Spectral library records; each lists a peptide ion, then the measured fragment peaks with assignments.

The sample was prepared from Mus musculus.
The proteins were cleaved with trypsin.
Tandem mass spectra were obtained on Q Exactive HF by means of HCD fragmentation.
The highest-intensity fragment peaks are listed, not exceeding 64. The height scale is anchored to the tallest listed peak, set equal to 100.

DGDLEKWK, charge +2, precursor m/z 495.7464
145.061: 5 a2+
147.113: 4 y1+
158.092: 2
173.056: 15 b2+
175.118: 10
185.165: 3
187.108: 2
198.087: 4
199.071: 2
201.123: 14 internal-DL-CO
213.161: 1
216.098: 4
219.114: 1
228.098: 2
229.118: 4 internal-DL
240.134: 1 internal-EK-H2O
242.076: 2
246.108: 1
246.157: 2
256.129: 1
258.145: 2 internal-EK
270.074: 4 b3-H2O+
286.141: 2 internal-GDL
288.083: 81 b3+
300.167: 2
317.146: 1
317.192: 3
342.131: 2
355.162: 5
369.137: 1
373.172: 20 a4+
383.154: 2 b4-H2O+
387.151: 3
401.167: 11 b4+
404.226: 11
427.220: 2
454.231: 2
455.221: 2
472.240: 5
474.231: 2
478.246: 1
491.257: 84
491.351: 2
500.233: 2
572.314: 4 y4-H2O+
573.306: 3 y4-NH3+
584.267: 1
590.326: 100 y4+
600.308: 1
602.281: 2
703.409: 16 y5+
818.441: 7 y6+
875.445: 4
876.473: 1
Est. probability: 98%

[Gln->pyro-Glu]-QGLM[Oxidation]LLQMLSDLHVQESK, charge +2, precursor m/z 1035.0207
147.113: 3 y1+
234.145: 8 y2+
242.149: 2 internal-LQ
261.127: 3 internal-LM[Oxidation]
282.145: 5 b3+
337.187: 13
345.179: 3 y3-H2O+
363.187: 4 y3+
365.182: 6 b4-CH4SO+
374.211: 2 internal-LM[Oxidation]L
429.180: 100 b4+
442.296: 6
450.272: 3
473.236: 3 y4-H2O+
474.219: 4 y4-NH3+
478.267: 6 b5-CH4SO+
491.246: 10 y4+
514.269: 16 a5+
542.264: 43 b5+
552.277: 2
563.353: 2
581.378: 2
590.315: 10 y5+
591.345: 5
627.353: 2 a6+
655.349: 18 b6+
665.366: 2
697.335: 3
699.342: 2 y12-NH3++
719.409: 3 b7-CH4SO+
727.374: 12 y6+
783.405: 6 b7+
796.405: 4
808.366: 2
809.381: 3
825.397: 2
840.457: 11 y7+
850.450: 3 b8-CH4SO+
896.435: 2 b8-H2O+
907.437: 2
914.447: 11 b8+
924.463: 5
938.486: 2
955.486: 7 y8+
994.516: 2
1003.025: 5 p-CH4SO++
1037.547: 2
1042.516: 23 y9+
1053.509: 3
1059.570: 3
1155.601: 22 y10+
1164.531: 2
1165.588: 2 b11-CH4SO+
1268.623: 3 y11-H2O+
1269.599: 2
1286.642: 29 y11+
1379.669: 2
1396.706: 6
1397.678: 20 y12-NH3+
1414.701: 23 y12+
1479.729: 3 b13+
1492.735: 2
1527.785: 16 y13+
1640.877: 4 y14+
Est. probability: 99%